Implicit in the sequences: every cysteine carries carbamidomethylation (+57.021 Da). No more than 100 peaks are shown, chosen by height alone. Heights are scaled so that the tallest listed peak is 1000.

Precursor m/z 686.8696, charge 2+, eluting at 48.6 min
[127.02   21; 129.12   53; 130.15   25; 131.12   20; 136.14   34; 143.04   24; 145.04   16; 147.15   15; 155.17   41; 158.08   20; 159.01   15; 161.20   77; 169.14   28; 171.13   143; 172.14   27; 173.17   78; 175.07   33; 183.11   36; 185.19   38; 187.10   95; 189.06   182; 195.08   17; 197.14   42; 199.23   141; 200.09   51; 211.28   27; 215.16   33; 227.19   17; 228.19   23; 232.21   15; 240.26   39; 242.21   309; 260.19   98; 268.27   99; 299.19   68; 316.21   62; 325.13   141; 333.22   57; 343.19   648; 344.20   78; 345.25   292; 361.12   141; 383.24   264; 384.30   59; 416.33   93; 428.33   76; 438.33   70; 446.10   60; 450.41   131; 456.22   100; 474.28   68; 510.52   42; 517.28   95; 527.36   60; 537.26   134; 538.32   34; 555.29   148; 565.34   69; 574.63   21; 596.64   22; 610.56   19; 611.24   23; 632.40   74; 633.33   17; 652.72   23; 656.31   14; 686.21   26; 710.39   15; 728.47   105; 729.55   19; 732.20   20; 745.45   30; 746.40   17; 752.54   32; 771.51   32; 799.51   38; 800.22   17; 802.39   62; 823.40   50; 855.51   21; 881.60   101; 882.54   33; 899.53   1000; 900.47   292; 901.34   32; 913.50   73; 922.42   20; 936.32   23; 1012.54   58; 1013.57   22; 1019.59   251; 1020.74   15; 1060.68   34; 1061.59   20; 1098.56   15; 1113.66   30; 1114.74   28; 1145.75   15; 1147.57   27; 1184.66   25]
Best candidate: TSATIPGLDTAPTK (confidence 0.99)
Mods: none
Elemental formula: C59H101N15O22
Monoisotopic mass: 1371.7246 Da
Precursor mass error: +0.1 ppm
Explained intensity: 55%
Cleavages seen: 11 of 13
Organism: Mycolicibacterium smegmatis
Precursor neutral mass: 1371.725 Da
Peaks accounted for: y1-H2O = 129.12 | y1 = 147.15 | a2 = 161.20 | b2-H2O = 171.13 | b2 = 189.06 | a3 = 232.21 | b3-H2O = 242.21 | b3 = 260.19 | a4 = 333.22 | b4-H2O = 343.19 | y3 = 345.25 | b4 = 361.12 | y4 = 416.33 | y9^2+ = 450.41 | b5-H2O = 456.22 | b5 = 474.28 | y5 = 517.28 | y6 = 632.40 | y6 13C = 633.33 | y7-NH3 = 728.47 | y7-NH3 13C = 729.55 | y7 = 745.45 | y7 13C = 746.40 | y8 = 802.39 | y9 = 899.53 | y9 13C = 900.47 | y10 = 1012.54 | y10 13C = 1013.57 | y11 = 1113.66 | y12 = 1184.66

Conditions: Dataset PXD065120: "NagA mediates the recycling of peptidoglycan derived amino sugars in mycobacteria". The material is from Mycolicibacterium smegmatis. Recorded for this sample: material: whole cells; medium: Middlebrook 7H9; time: mid-exponential phase (OD600 0.8); genotype: wild type. The digesting enzyme was trypsin. Measured on Orbitrap Fusion. Fragment masses are of low resolution, good to about 0.5 m/z.